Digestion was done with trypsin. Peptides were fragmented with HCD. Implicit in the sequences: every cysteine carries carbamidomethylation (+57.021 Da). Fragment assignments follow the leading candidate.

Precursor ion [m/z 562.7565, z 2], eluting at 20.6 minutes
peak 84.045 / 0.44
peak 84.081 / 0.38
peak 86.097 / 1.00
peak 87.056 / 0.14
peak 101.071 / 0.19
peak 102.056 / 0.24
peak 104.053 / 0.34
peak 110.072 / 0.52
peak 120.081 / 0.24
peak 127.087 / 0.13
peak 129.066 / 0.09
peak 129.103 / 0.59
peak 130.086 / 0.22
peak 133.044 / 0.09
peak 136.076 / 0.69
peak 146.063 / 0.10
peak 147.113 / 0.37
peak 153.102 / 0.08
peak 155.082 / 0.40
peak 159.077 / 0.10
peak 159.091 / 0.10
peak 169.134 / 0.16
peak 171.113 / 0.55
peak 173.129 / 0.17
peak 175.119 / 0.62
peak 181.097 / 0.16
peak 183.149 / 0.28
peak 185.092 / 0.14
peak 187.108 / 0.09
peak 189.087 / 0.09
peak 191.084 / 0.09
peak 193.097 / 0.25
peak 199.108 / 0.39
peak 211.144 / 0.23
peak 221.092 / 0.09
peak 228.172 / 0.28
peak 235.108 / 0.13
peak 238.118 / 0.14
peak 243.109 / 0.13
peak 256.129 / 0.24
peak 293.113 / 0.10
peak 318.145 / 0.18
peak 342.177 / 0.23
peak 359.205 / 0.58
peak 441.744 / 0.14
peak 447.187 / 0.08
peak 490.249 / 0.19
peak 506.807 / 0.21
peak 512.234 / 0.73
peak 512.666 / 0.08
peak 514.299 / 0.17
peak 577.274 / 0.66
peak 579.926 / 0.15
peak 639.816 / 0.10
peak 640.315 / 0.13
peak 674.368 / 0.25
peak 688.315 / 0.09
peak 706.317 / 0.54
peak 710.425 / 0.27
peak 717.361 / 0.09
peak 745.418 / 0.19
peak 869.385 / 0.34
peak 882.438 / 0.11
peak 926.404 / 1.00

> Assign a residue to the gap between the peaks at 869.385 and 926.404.
Taking the difference yields 57.019, in agreement with glycine (G), residue mass 57.021.

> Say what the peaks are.
m/z 84.045: immonium E-18
m/z 102.056: immonium E
m/z 104.053: immonium M
m/z 127.087: internal PG-28
m/z 136.076: immonium Y
m/z 155.082: internal PG
m/z 171.113: a2
m/z 175.119: y1
m/z 181.097: b2-18
m/z 185.092: internal PS
m/z 193.097: internal GY-28
m/z 199.108: b2
m/z 221.092: internal GY
m/z 238.118: b3-18
m/z 256.129: b3
m/z 293.113: internal YE
m/z 318.145: internal PGY
m/z 342.177: y3-17
m/z 359.205: y3
m/z 447.187: internal PGYE
m/z 490.249: y4
m/z 512.234: y9^2+
m/z 577.274: y5
m/z 688.315: y6-18
m/z 706.317: y6
m/z 869.385: y7
m/z 926.404: y8

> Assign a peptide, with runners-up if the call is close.
TPGYESMPSR
Assignment confidence: very strong, 99%

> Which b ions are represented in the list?
b2 and b3.

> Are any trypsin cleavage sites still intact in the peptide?
Missed sites: 0.

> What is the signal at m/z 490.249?
Assignment for m/z 490.249: y4, i.e. the last 4 residues (MPSR), charge 1+.

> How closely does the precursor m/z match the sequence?
The deviation from the calculated m/z of 562.7557 is +1.5 ppm.